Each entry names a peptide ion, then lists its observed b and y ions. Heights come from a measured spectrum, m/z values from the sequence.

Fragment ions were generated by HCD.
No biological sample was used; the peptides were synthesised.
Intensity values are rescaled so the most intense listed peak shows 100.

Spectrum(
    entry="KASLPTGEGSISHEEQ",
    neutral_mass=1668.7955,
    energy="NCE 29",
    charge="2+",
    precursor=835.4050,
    mz=[147.076, 200.139, 276.119, 287.171, 400.255, 405.162, 497.308, 542.221, 564.798, 598.356, 629.253, 633.328, 635.781, 655.377, 692.323, 697.849, 735.839, 742.337, 762.370, 784.420, 829.369, 841.441, 886.390, 928.473, 1015.433, 1041.557, 1072.454, 1128.589, 1173.502, 1265.648, 1270.555, 1383.639, 1394.691, 1470.671, 1541.708],
    intensity=[19, 19, 6, 12, 79, 6, 2, 34, 2, 6, 42, 26, 27, 4, 5, 73, 1, 6, 100, 10, 5, 3, 19, 6, 3, 15, 13, 20, 10, 10, 84, 4, 4, 5, 2],
    label=["y1", "b2", "y2", "b3", "b4", "y3", "b5", "y4", "b12^2+", "b6", "y5", "b13^2+", "y12^2+", "b7", "y13^2+", "b14^2+", "y14^2+", "y6", "b15^2+", "b8", "y7", "b9", "y8", "b10", "y9", "b11", "y10", "b12", "y11", "b13", "y12", "y13", "b14", "y14", "y15"]
)

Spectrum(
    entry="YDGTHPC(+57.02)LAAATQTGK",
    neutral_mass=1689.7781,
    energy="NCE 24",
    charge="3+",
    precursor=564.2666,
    mz=[147.113, 204.134, 267.648, 279.098, 303.166, 305.182, 338.685, 374.203, 416.158, 433.241, 472.700, 508.219, 534.288, 543.737, 559.287, 574.226, 579.256, 605.325, 627.817, 676.362, 678.340, 706.851, 747.400, 764.365, 831.309, 860.484, 944.393, 1015.430, 1086.467, 1117.567, 1157.504],
    intensity=[4, 3, 2, 22, 3, 5, 3, 2, 5, 4, 8, 13, 15, 7, 28, 7, 2, 28, 4, 41, 2, 100, 17, 95, 5, 5, 8, 8, 4, 6, 2],
    label=["y1", "y2", "y5^2+", "b2", "y6^2+", "y3", "y7^2+", "y8^2+", "b7^2+", "y4", "b8^2+", "b9^2+", "y5", "b10^2+", "y11^2+", "b5", "b11^2+", "y6", "y12^2+", "y7", "y13^2+", "y14^2+", "y8", "y15^2+", "b7", "y9", "b8", "b9", "b10", "y11", "b11"]
)

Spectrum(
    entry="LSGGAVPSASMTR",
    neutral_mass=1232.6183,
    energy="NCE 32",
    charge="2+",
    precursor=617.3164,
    mz=[175.119, 201.123, 315.166, 375.184, 386.203, 485.272, 652.308, 749.361, 848.429, 919.467, 976.488, 1033.510, 1120.542],
    intensity=[3, 6, 1, 5, 7, 3, 3, 100, 10, 3, 4, 11, 6],
    label=["y1", "b2", "b4", "y7^2+", "b5", "b6", "y6", "y7", "y8", "y9", "y10", "y11", "y12"]
)

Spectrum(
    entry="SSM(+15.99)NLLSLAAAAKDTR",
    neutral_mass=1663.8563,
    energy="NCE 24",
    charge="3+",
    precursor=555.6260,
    mz=[175.071, 276.167, 322.107, 331.185, 366.704, 391.194, 402.222, 436.150, 458.764, 502.280, 519.289, 549.234, 558.822, 590.326, 615.364, 661.363, 662.318, 672.386, 695.356, 732.400, 745.903, 789.419, 803.437, 1003.553],
    intensity=[12, 39, 4, 1, 2, 1, 3, 6, 5, 33, 2, 15, 100, 3, 22, 3, 2, 55, 9, 3, 32, 2, 2, 2],
    label=["b2", "y2", "b3", "y6^2+", "y7^2+", "y3", "y8^2+", "b4", "y9^2+", "y10^2+", "y4", "b5", "y11^2+", "y5", "y12^2+", "y6", "b6", "y13^2+", "b14^2+", "y7", "y14^2+", "y15^2+", "y8", "y10"]
)

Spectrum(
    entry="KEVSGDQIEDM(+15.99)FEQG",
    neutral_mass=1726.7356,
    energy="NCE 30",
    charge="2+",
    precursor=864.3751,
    mz=[204.098, 258.145, 333.140, 357.213, 372.680, 429.222, 444.245, 480.209, 493.743, 551.257, 616.294, 624.774, 627.244, 698.308, 742.271, 744.352, 762.830, 857.436, 871.314, 984.398, 986.479, 1101.506, 1248.541, 1395.610, 1524.652],
    intensity=[100, 12, 18, 60, 2, 4, 17, 13, 5, 37, 39, 31, 4, 7, 4, 44, 5, 88, 3, 3, 44, 47, 42, 14, 7],
    label=["y2", "b2", "y3", "b3", "b7^2+", "b8^2+", "b4", "y4", "b9^2+", "b10^2+", "b6", "b11^2+", "y5", "b12^2+", "y6", "b7", "b13^2+", "b8", "y7", "y8", "b9", "b10", "b11", "b12", "b13"]
)

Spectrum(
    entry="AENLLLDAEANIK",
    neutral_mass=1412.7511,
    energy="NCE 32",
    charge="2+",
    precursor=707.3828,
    mz=[147.113, 201.087, 260.197, 315.130, 374.240, 428.214, 445.277, 541.298, 574.320, 645.357, 654.382, 760.384, 769.409, 840.446, 873.468, 986.552, 1099.636, 1213.679],
    intensity=[7, 36, 5, 99, 16, 42, 24, 14, 11, 30, 3, 61, 1, 5, 100, 60, 10, 7],
    label=["y1", "b2", "y2", "b3", "y3", "b4", "y4", "b5", "y5", "y6", "b6", "y7", "b7", "b8", "y8", "y9", "y10", "y11"]
)

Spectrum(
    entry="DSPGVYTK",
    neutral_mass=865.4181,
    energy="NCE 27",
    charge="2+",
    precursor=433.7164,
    mz=[147.113, 203.066, 248.160, 332.687, 376.203, 411.224, 510.292, 567.314, 664.366],
    intensity=[4, 8, 4, 100, 1, 7, 4, 20, 36],
    label=["y1", "b2", "y2", "y6^2+", "y7^2+", "y3", "y4", "y5", "y6"]
)